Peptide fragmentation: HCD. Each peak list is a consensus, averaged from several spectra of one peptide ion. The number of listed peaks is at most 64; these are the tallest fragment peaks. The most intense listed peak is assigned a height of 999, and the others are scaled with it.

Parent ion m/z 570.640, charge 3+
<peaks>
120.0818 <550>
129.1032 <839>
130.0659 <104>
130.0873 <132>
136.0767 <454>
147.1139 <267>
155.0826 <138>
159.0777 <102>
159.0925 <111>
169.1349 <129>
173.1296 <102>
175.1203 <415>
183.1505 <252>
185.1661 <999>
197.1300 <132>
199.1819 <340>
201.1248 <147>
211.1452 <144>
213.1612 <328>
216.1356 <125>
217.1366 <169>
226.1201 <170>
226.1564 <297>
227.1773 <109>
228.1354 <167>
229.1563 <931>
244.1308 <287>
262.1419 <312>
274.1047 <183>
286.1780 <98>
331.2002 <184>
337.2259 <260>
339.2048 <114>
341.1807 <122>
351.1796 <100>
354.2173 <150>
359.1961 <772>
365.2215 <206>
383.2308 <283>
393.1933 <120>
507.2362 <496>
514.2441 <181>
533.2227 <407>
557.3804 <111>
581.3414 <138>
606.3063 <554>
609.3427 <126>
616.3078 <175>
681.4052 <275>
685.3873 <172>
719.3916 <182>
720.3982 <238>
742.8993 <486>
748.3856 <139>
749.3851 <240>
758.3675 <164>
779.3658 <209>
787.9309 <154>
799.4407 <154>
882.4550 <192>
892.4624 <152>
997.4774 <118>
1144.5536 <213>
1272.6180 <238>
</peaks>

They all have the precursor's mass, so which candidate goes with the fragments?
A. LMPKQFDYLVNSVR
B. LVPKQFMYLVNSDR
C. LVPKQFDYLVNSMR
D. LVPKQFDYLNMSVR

C - LVPKQFDYLVNSMR. How many b and y ions does each candidate match? 1 for A, 6 for B, 11 for C and 9 for D.

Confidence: very high, 99%
Assignments:
- Imm-F, 120.0818
- Imm-Y, 136.0767
- y1, 175.1203
- a2, 185.1661
- b4-NH3^2, 211.1452
- b2, 213.1612
- int PKQ, 354.2173
- y3, 393.1933
- y4, 507.2362
- y5, 606.3063
- int PKQFD, 616.3078
- y6, 719.3916
- y12^2, 749.3851
- y7, 882.4550
- y8, 997.4774
- y9, 1144.5536
- y10, 1272.6180